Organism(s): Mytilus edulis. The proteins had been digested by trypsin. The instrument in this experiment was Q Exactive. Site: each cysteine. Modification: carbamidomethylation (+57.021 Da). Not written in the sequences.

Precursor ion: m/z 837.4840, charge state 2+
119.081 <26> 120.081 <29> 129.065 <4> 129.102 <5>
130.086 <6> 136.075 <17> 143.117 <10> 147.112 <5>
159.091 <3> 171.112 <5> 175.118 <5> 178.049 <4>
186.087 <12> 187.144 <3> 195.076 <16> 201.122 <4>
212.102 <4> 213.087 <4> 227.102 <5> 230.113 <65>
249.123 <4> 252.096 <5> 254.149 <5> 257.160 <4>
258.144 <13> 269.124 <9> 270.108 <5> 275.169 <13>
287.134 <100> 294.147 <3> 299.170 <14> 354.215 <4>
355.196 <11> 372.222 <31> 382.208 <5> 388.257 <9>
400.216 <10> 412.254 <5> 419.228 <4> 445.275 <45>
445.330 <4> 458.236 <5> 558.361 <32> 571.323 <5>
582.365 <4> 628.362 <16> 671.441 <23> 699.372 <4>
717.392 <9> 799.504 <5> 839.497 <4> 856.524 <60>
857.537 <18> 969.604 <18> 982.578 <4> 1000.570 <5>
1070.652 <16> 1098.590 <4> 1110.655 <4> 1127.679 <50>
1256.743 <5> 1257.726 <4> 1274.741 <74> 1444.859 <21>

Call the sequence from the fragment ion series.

From precursor m/z 837.4840 and charge 2+, the neutral mass comes to 1672.953 Da.

y series | from C-terminus | start H2O + H+ (19.018):
y1 147.112: +128.094 = K
y2 275.169: +128.057 = Q
y3 388.257: +113.088 = L/I
y4 445.275: +57.018 = G
y5 558.361: +113.086 = L/I
y6 671.441: +113.080 = L/I
y7 799.504: +128.063 = Q
y8 856.524: +57.020 = G
y9 969.604: +113.080 = L/I
y10 1070.652: +101.048 = T
y11 1127.679: +57.027 = G
y12 1274.741: +147.062 = F
y14 1444.859: +170.118 = a gap consistent with A + V, or G + L/I
Step from the last y ion to MH+: 229.10 = a gap consistent with Q + T

In the b series, reading runs from the N-terminus and begins at a proton (1.007):
b2 230.113: +229.106 = a gap consistent with Q + T
b3 287.134: +57.021 = G
b4 400.216: +113.082 = L/I

So far the sequence reads [gap 229.106]GLFGTLGQLLGLQK, with masses in place of the unread parts. L is written for L/I.

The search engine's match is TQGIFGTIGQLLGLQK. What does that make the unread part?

229.106: TQ, 229.106 by calculation
The whole peptide comes to 1672.951 Da, against 1672.953 measured.

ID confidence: firm, 99%
Interpreted peaks: Imm-F at 120.081 | y1-H2O at 129.102 | y1-NH3 at 130.086 | internal-GI-CO at 143.117 | y1 at 147.112 | internal-GI at 171.112 | internal-QG at 186.087 | b2-H2O at 212.102 | b2-NH3 at 213.087 | b2 at 230.113 | y2-H2O at 257.160 | y2-NH3 at 258.144 | b3-H2O at 269.124 | b3-NH3 at 270.108 | y2 at 275.169 | b3 at 287.134 | internal-QGI at 299.170 | a4 at 372.222 | b4-H2O at 382.208 | y3 at 388.257 | b4 at 400.216 | internal-IGQL at 412.254 | internal-IFGT at 419.228 | y4 at 445.275 | y5 at 558.361 | y6 at 671.441 | y7 at 799.504 | y8-NH3 at 839.497 | y8 at 856.524 | y9 at 969.604 | y10 at 1070.652 | b11-H2O at 1098.590 | y11-NH3 at 1110.655 | y11 at 1127.679 | y12-H2O at 1256.743 | y12-NH3 at 1257.726 | y12 at 1274.741 | y14 at 1444.859